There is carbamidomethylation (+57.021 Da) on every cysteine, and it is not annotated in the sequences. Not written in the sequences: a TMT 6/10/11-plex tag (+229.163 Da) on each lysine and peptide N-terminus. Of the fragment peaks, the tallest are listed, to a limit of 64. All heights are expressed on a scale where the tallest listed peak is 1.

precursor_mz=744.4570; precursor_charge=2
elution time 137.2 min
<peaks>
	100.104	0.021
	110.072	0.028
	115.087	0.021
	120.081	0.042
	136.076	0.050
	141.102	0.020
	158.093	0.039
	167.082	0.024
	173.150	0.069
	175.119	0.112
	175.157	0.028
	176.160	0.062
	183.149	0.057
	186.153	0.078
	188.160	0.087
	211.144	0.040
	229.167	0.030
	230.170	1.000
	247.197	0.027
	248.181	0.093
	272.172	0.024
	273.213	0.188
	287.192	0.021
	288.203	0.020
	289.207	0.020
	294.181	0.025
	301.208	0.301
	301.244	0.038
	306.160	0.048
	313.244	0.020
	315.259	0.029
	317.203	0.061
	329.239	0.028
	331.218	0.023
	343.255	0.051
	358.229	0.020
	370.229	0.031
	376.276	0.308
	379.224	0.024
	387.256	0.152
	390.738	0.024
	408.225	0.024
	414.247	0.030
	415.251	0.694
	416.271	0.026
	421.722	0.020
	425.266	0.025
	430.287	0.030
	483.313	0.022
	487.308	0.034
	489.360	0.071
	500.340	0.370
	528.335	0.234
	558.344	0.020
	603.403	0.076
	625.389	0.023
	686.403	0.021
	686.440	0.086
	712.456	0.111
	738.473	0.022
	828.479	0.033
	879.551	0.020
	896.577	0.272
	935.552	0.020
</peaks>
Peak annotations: [(376.276, "y1"), (489.360, "y2"), (603.403, "y3"), (301.208, "b1"), (415.251, "b2"), (528.335, "b3"), (625.389, "b4"), (738.473, "b5"), (686.440, "y4-CH4SO"), (896.577, "y6-CH4SO"), (935.552, "b7-CH4SO"), (273.213, "a1"), (387.256, "a2"), (500.340, "a3"), (712.456, "precursor-CH4SO²⁺"), (183.149, "int(IP-CO)"), (211.144, "int(IP)"), (230.170, "whole tag")]
Rank 1: ANIPLM[Oxidation]NLK
P(correct): 0.99
Modifications: oxidation on M6
Calculated monoisotopic mass: 1486.8947 Da
Share of listed intensity explained: 71%
Bonds covered: 8 of 8
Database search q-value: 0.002
Observed mass: 1486.899 Da

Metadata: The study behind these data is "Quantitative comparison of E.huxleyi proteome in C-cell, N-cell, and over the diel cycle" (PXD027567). The sample was sourced from Emiliania huxleyi. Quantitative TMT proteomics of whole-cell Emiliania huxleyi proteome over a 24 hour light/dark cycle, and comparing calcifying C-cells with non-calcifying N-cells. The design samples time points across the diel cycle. Protease for the digest: trypsin. Fragmentation: HCD; instrument: Q Exactive HF.